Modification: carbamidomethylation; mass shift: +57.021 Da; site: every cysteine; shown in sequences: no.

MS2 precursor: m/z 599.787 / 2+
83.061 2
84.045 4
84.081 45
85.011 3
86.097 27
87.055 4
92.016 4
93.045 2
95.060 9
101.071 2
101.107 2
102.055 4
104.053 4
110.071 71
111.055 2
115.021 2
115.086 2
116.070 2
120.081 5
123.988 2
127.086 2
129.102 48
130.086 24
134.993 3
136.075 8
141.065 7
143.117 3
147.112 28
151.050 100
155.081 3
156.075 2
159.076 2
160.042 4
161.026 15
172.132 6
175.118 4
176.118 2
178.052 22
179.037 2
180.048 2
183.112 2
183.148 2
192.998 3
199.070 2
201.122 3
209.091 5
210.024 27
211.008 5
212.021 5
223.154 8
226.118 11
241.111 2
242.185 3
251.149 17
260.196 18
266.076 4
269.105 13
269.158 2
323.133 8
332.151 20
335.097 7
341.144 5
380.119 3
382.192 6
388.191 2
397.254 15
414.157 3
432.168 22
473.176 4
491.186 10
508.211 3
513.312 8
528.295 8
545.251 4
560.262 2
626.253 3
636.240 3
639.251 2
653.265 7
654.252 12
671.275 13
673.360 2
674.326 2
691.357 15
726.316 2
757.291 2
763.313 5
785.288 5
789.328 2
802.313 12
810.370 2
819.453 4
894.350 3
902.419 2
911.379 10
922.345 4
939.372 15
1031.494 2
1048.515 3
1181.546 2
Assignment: unassigned

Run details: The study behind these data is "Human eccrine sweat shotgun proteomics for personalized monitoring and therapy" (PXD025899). The sample was taken from Homo sapiens. Recorded for this sample: material: eccrine sweat; clinical group: healthy. The digest was prepared with trypsin. Instrument for these spectra: Q Exactive Plus. Charge deconvolution was applied to those fragments whose charge was readable.